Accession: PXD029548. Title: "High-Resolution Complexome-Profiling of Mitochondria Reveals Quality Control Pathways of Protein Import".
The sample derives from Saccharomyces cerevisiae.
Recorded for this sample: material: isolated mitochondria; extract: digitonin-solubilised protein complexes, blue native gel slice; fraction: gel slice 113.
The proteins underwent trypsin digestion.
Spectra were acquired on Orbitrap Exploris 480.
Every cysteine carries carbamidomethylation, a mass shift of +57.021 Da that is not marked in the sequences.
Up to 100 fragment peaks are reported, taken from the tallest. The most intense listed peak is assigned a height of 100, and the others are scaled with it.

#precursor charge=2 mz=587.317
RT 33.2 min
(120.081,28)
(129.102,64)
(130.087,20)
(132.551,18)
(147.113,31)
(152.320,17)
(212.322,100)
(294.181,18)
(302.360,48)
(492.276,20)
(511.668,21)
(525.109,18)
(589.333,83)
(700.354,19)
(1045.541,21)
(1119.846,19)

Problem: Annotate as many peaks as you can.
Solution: 147.113 (y1 +K); 294.181 (y2 +F); 492.276 (y4 +PT); 589.333 (y5 +P); 1045.541 (y9); 129.102 (y1-H2O); 130.087 (y1-NH3); 700.354 (y6-NH3); 120.081 (Imm-F)

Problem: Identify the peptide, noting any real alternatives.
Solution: {"KAEQQPPTFK": "99%"}

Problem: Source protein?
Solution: Holocytochrome-c synthase (CYC3, P06182), residues 203 to 212.

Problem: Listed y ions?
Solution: y1, y2, y4, y5 and y9.

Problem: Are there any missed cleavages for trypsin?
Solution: 1, located after K1.

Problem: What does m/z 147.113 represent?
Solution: Ion: y1. m/z: 147.113. Corresponds to the last residue (K), charge 1+.